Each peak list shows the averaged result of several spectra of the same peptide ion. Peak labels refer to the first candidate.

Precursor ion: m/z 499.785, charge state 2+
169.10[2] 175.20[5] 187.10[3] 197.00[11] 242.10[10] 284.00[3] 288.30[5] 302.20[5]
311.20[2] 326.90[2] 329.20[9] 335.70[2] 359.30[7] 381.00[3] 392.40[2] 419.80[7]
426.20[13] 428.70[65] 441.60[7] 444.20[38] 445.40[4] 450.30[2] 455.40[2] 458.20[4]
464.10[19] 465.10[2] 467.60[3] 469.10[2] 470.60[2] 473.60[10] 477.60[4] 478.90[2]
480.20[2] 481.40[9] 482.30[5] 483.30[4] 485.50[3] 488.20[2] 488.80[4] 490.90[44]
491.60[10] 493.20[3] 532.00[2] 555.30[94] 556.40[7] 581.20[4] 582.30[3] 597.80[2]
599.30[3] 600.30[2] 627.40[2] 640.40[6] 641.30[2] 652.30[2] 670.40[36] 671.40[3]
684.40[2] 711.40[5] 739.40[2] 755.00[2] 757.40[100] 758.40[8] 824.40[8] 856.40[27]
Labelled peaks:
757.40: y7+
555.30: y5+
428.70: y8++
490.90: p-H2O++
444.20: b5+
670.40: y6+
856.40: y8+
464.10: y9++
426.20: b5-H2O+
242.10: b3+
491.60: p-NH3++
329.20: b4+
758.40: y7+ 13C
824.40: b9+
556.40: y5+ 13C
359.30: y3+
640.40: b7+
711.40: b8+
175.20: y1+
288.30: y2+
445.40: b5+ 13C
458.20: y4+
671.40: y6+ 13C
311.20: b4-H2O+
641.30: b7+ 13C
Peptide call: AAVSDPVALR, probability 99%
Modified residues: none | Molecular formula: C43H75N13O14 | Theoretical neutral mass: 997.5556 Da | Share of listed intensity explained: 80% | Cleavages seen: 9 of 9 | From protein: Protein pxr1 (pxr1, Q9URX9) | Species: Schizosaccharomyces pombe

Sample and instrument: This one is from Schizosaccharomyces pombe. These are CID spectra. Fragments were measured at unit resolution, so match them within 0.5 m/z.